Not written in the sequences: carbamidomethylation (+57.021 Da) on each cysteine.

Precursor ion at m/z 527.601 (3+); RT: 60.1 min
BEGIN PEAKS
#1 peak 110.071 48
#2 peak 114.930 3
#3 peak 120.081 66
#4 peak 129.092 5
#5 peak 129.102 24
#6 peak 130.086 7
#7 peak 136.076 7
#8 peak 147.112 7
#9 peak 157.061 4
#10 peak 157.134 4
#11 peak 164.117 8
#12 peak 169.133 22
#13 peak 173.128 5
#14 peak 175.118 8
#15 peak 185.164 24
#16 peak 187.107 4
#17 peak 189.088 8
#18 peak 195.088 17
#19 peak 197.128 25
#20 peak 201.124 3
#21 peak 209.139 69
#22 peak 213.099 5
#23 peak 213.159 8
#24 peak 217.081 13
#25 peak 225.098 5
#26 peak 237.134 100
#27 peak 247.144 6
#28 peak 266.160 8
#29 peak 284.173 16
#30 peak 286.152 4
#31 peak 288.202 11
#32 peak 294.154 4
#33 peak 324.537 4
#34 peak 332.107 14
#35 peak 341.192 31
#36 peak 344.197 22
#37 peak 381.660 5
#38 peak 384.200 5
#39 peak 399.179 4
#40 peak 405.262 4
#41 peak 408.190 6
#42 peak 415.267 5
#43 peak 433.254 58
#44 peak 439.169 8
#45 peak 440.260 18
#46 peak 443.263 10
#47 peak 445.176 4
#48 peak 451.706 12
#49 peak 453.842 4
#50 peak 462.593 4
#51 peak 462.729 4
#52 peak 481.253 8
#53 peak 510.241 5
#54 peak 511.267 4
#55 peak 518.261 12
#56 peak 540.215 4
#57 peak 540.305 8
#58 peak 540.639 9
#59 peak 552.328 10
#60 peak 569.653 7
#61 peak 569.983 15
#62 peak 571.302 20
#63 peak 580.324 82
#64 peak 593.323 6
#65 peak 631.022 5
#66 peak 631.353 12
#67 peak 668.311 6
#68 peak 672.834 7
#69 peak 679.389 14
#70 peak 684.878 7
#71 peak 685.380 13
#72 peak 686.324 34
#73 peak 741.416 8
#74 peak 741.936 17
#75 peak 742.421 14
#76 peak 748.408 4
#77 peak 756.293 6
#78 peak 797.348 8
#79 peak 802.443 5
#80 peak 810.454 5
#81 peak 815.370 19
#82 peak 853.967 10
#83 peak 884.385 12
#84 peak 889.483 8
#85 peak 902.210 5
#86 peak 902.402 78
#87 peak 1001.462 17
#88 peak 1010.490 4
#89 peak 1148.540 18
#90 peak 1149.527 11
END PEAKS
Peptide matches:
- HVPVFVSEDMVGHK - 99%
PTMs: none
Molecular formula: C71H109N19O20S
Matched intensity: 73%
Protein match: Small ribosomal subunit protein uS19 (rpsS, A0ABM5M3T6)
Protein's organism: Bacillus atrophaeus
Neutral mass: 1579.781 Da
Residues whose order the peaks leave open: H1-V2, P3-V4
Peak assignments: y1 (147.112) | y2 (284.173) | y3 (341.192) | y4 (440.260) | y5 (571.302) | y5^2+ (286.152) | y6 (686.324) | y7 (815.370) | y7^2+ (408.190) | y8 (902.402) | y8^2+ (451.706) | y9 (1001.462) | y10 (1148.540) | y12^2+ (672.834) | b2 (237.134) | b4 (433.254) | b5 (580.324) | b6 (679.389) | b9 (1010.490) | y1-H2O (129.102) | y1-NH3 (130.086) | y2-H2O (266.160) | y6-H2O (668.311) | y7-H2O^2+ (399.179) | y8-H2O (884.385) | b7-H2O (748.408) | a2 (209.139) | a4 (405.262) | a5 (552.328) | internal VP-CO (169.133) | internal VS (187.107) | internal SE-CO (189.088) | internal GH (195.088) | internal VP (197.128) | internal SE (217.081) | internal VF (247.144) | internal VGH (294.154) | internal SED (332.107) | internal PVF (344.197) | internal VPVF (443.263) | imm(H) (110.071) | imm(F) (120.081)

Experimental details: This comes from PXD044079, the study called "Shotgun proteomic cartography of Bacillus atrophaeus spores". Sample origin: Bacillus atrophaeus ATCC 9372. Recorded for this sample: strain: ATCC 9372; material: spores; extract: SDS-PAGE single band, trypsin digest. The digestion used trypsin. MS/MS acquired on Q Exactive HF.